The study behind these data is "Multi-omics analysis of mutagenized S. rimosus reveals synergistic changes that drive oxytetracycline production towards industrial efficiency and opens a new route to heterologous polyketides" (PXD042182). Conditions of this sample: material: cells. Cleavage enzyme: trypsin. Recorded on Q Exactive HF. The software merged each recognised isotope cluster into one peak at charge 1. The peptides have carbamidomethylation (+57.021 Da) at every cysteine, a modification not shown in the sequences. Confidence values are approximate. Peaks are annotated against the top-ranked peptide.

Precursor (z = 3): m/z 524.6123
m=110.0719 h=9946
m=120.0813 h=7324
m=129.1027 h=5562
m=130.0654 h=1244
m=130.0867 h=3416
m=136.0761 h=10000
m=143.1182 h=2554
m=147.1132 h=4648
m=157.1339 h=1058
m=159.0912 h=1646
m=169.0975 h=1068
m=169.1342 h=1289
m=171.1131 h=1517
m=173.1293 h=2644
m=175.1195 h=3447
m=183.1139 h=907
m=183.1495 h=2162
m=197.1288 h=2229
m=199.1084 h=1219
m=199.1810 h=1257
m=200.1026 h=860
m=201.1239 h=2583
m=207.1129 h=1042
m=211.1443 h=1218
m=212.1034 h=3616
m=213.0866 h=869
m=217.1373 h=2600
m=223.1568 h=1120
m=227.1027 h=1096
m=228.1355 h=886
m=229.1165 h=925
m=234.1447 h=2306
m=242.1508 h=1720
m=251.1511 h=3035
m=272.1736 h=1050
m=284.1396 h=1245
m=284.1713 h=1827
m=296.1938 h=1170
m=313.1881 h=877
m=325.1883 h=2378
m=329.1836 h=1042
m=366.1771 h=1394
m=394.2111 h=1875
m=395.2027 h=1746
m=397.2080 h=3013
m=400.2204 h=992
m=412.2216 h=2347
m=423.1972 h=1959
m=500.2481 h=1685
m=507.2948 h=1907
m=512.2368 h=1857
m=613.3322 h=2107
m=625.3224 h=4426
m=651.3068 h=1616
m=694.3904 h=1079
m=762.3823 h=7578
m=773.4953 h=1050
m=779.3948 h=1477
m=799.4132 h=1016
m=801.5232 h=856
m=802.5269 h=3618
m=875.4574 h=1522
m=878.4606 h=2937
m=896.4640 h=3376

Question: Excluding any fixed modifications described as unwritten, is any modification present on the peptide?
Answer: No, none to report.

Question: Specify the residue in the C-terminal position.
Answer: Lysine (K)

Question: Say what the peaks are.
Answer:
immonium H	110.0719
y1-H2O	129.1027
y1-NH3	130.0867
immonium Y	136.0761
y1	147.1132
immonium W	159.0912
a2	173.1293
b2-H2O	183.1139
y3++	200.1026
b2	201.1239
y2	284.1713
internal LQA	313.1881
internal SLQ	329.1836
internal SLQA	400.2204
y4	500.2481
y5	613.3322
y6	799.4132
y7-H2O	878.4606
y7	896.4640

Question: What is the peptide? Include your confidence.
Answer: LSLQAYPWLTDHK
Match confidence: 0.99

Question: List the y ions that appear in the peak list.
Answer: y1, y2, y3, y4, y5, y6 and y7.

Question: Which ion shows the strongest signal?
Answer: The peak at m/z 136.0761 belongs to immonium Y, i.e. the immonium ion of tyrosine.

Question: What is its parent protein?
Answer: Phenolphthiocerol synthesis polyketide synthase type I Pks15/1 (SRIMR7_01770, A0ABY3YSI8), residues 927 to 939.

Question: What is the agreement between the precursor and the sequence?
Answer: The expected m/z is 524.6121, making the error +0.4 ppm.